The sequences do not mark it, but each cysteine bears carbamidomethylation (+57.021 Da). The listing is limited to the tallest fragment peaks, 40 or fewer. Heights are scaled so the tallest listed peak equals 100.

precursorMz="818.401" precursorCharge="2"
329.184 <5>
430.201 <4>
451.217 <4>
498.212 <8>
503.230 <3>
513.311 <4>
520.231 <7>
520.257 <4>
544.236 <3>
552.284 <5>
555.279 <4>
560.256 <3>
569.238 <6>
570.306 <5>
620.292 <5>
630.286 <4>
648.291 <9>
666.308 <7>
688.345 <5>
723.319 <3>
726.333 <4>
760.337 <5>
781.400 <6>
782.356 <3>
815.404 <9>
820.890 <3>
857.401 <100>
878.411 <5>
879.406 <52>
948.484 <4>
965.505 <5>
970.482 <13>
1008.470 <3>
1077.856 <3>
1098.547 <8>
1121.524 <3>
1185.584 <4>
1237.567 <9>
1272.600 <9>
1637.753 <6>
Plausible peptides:
1. SLYSSQLPYVCYR (prob. 99%)
Modifications: only the fixed ones | Theoretical neutral mass: 1634.7763 Da | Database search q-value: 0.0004 | Taxon: Mus musculus | Observed mass: 1634.787 Da
Interpreted peaks: 329.184 [int SQL], 451.217 [b4], 498.212 [y3], 520.231 [b5-H2O], 648.291 [b6-H2O], 666.308 [b6], 760.337 [y5], 857.401 [y6], 970.482 [y7], 1098.547 [y8], 1185.584 [y9], 1272.600 [y10]

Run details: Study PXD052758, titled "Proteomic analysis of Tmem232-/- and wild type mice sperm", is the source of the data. Sample origin: Mus musculus. The sample: material: sperm from caudal epididymis; time: 8 weeks old; multiplexed genotypes: Tmem232 knockout and wild type. The digestion used trypsin. The experiment used timsTOF Pro as its mass spectrometer. The peak lists were processed by MaxQuant, which moves fragments of known charge to their 1+ m/z.